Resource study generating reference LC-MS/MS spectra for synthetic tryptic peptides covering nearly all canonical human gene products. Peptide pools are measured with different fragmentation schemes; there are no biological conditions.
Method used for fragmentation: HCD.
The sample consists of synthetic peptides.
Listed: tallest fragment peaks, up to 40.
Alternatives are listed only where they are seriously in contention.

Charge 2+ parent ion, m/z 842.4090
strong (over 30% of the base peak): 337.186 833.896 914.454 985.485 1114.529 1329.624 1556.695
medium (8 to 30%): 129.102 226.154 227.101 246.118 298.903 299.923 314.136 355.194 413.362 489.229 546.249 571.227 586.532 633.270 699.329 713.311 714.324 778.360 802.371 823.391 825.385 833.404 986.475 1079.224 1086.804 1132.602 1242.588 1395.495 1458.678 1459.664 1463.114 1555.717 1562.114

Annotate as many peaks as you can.
ion	m/z
b2	226.154
PE internal	227.101
PES internal	314.136
b3-H2O	337.186
b3	355.194
y4	489.229
y5	546.249
y6	633.270
b6	699.329
y15²⁺	778.360
b8-H2O	823.391
prec-H2O²⁺	833.404
prec-NH3²⁺	833.896
y9	914.454
y10	985.485
y11	1114.529
y12	1242.588
y13	1329.624
y14	1458.678
y15	1555.717

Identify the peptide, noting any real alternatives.
KPESQEAAPLSGPC(cam)GR (99%)

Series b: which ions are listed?
b2, b3 and b6.

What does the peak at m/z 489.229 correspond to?
m/z 489.229 represents y4, namely the last 4 residues (PCGR), charge 1+.